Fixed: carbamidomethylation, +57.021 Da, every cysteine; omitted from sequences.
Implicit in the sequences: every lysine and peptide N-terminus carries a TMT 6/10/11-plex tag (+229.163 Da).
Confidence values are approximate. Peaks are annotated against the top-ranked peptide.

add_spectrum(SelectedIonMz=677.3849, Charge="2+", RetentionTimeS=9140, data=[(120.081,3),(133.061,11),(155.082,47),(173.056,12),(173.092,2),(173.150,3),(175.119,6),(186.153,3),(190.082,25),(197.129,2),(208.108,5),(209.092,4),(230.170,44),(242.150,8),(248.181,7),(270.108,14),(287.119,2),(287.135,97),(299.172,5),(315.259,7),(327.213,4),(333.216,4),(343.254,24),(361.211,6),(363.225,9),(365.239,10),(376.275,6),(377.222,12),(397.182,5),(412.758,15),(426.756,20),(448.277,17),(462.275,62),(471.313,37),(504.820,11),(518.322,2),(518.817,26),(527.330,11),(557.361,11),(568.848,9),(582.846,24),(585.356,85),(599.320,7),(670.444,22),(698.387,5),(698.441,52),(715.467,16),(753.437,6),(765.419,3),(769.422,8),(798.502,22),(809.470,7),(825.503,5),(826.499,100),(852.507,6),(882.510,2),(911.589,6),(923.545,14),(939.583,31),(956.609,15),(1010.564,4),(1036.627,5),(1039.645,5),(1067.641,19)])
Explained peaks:
y1: 133.061
int(PG): 155.082
y2-NH3: 173.056
y2: 190.082
cleaved tag: 230.170
int(LQ): 242.150
y3-NH3: 270.108
y3: 287.135
a1: 315.259
b1: 343.254
y4-H2O: 397.182
b2: 471.313
a3: 557.361
b3: 585.356
a4: 670.444
b4: 698.441
y7: 769.422
a5: 798.502
b5-NH3: 809.470
b5: 826.499
a6: 911.589
b6: 939.583
a7: 1039.645
b7: 1067.641
Match: LQNLQLQPGN
Confidence: 0.99
Theoretical neutral mass: 1352.7615 Da
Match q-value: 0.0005
Source protein: Sterol carrier protein 2 (SCP2, P22307)
Protein positions: 535-544
Neutral mass: 1352.755 Da
Specificity: one end was not made by the enzyme

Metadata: Taxon: Homo sapiens. Recorded for this sample: material: lung tissue; clinical group: never-smoker lung adenocarcinoma without EGFR or ALK alteration; extract: tryptic peptides, high-pH reversed-phase fraction, global proteome; fraction: 9. The digesting enzyme was trypsin. Fragmentation: HCD; instrument: Q Exactive.